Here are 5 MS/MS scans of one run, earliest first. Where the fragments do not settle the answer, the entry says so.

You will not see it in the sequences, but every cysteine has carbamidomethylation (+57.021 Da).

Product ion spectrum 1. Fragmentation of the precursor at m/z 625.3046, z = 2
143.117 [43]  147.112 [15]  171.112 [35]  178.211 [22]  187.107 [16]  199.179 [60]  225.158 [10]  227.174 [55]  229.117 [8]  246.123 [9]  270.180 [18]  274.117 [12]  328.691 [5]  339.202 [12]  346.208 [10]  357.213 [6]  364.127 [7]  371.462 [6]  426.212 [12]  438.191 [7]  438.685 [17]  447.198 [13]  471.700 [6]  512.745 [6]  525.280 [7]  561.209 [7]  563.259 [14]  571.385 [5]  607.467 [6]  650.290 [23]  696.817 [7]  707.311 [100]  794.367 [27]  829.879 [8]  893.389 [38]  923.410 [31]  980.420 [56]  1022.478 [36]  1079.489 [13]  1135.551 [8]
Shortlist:
- GIVSWGSGCAQK (confidence 99%)
Bonds covered: 8 of 11; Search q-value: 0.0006; Source protein: Serine protease 1 (PRSS1, P00760); Residues: 212-223; Order not fixed by the main ion series: G1-I2, G8-C9, A10-Q11
Labelled peaks:
a2	143.117
y1	147.112
b2	171.112
internal VS	187.107
internal SW-CO	246.123
b3	270.180
internal SW	274.117
b4-H2O	339.202
y3	346.208
b4	357.213
y8-H2O²⁺	438.191
y8-NH3²⁺	438.685
y8²⁺	447.198
b5-H2O	525.280
y5	563.259
y6	650.290
y7	707.311
y8	893.389
y9	980.420
y10	1079.489

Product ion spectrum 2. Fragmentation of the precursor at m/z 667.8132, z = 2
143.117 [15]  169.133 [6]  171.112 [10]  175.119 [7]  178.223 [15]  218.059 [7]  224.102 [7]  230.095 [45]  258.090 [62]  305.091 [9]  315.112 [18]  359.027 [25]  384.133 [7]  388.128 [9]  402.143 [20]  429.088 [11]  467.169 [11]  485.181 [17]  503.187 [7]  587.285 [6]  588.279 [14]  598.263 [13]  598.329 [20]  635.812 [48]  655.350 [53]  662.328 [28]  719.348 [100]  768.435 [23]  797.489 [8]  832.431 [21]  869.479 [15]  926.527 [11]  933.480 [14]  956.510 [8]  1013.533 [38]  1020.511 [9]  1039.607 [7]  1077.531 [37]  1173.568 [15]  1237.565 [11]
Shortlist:
- PCGSTIGPM(+15.99)TAAR (confidence 95%)
Bonds covered: 8 of 12; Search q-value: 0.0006; Source protein: Probable M18 family aminopeptidase 2 (apeB, I7FLC6); Residues: 368-380; Order not fixed by the main ion series: P8-A12
Labelled peaks:
internal IG-CO	143.117
internal IG	171.112
y1	175.119
internal CG	218.059
a2	230.095
b2	258.090
internal CGS	305.091
b3	315.112
b4-H2O	384.133
b4	402.143
b5-H2O	485.181
b5	503.187
b6-H2O	598.263
y6-CH4SO	598.329
parent-CH4SO²⁺	635.812
y7-CH4SO	655.350
y6	662.328
y7	719.348
y8-CH4SO	768.435
y8	832.431
y9-CH4SO	869.479
y9	933.480
y10-CH4SO	956.510
y11-CH4SO	1013.533
y10	1020.511
y11	1077.531
y12-CH4SO	1173.568
y12	1237.565

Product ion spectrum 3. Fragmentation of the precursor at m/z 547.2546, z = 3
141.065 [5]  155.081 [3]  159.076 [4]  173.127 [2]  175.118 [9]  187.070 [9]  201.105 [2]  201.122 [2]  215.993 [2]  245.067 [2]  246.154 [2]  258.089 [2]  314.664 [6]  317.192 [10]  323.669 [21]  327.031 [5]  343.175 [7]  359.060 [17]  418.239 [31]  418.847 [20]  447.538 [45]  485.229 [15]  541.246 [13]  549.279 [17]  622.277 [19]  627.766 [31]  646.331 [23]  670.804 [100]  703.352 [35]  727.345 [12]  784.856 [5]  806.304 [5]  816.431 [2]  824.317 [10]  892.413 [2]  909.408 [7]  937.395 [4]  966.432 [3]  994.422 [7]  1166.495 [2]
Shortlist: no peptide assigned

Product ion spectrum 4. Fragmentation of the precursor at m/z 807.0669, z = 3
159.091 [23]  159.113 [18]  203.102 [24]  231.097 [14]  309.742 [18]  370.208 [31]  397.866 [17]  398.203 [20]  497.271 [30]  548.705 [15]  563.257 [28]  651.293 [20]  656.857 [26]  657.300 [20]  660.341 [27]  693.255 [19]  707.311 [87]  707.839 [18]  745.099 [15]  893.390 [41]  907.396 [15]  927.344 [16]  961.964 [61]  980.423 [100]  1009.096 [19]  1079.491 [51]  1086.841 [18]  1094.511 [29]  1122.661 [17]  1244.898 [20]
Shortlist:
- SGGPVVCSGKLQGIVSWGSGCAQK (confidence 90%)
Bonds covered: 8 of 23; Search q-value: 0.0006; Source protein: Serine protease 1 (PRSS1, P00760); Residues: 200-223; Order not fixed by the main ion series: S1-V5, S8-I14, G18-S19, G20-K24
Labelled peaks:
immonium W	159.091
a5	370.208
b5	398.203
b6	497.271
y5	563.257
b7	657.300
y7	707.311
y8	893.390
y18²⁺	961.964
y9	980.423
y10	1079.491

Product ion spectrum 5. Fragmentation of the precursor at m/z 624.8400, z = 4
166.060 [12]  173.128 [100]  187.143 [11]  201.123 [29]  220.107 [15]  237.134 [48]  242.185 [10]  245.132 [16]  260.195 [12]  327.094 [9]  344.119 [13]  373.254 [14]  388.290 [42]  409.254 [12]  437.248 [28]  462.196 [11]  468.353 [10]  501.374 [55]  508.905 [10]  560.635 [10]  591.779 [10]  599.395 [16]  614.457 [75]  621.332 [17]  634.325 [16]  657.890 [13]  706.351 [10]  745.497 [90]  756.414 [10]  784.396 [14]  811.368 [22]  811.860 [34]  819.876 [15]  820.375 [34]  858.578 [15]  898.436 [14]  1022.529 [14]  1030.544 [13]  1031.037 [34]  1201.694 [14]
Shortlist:
- SIVHPSYNS(-18.01)NTLNNDIMLIKLK (confidence 50%)
- SIVHPSYNSNT(-18.01)LNNDIMLIKLK (confidence 40%)
Source protein: Serine protease 1 (PRSS1, P00760); Residues: 93-114
Labelled peaks (first sequence):
a2	173.128
b2	201.123
internal VH	237.134
y2-H2O	242.185
internal IM	245.132
y2	260.195
internal NND	344.119
y6²⁺	373.254
y3	388.290
a4	409.254
b4	437.248
internal PSYN	462.196
internal LIKL	468.353
y4	501.374
b11²⁺	591.779
y5	614.457
b6	621.332
y11²⁺	657.890
y6	745.497
b7	784.396
b15-NH3²⁺	811.368
b15²⁺	819.876
y7	858.578
b8	898.436
y18²⁺	1030.544
y10	1201.694

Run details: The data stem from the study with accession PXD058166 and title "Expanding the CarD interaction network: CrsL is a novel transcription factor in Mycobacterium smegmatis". Sample from Mycolicibacterium smegmatis. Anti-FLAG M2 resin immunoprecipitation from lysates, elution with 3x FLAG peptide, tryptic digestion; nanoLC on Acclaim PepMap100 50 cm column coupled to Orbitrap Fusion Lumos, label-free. Experimental condition: material: cells; genotype: ApeB-FLAG; treatment: anhydrotetracycline induction; dose: 10 ng/mL anhydrotetracycline; time: exponential phase (6 h); medium: Middlebrook 7H9 with 0.2% glycerol and 0.05% Tween 80; extract: anti-FLAG immunoprecipitation eluate. Proteolysis: trypsin. Instrument = Orbitrap Fusion Lumos; fragmentation = HCD.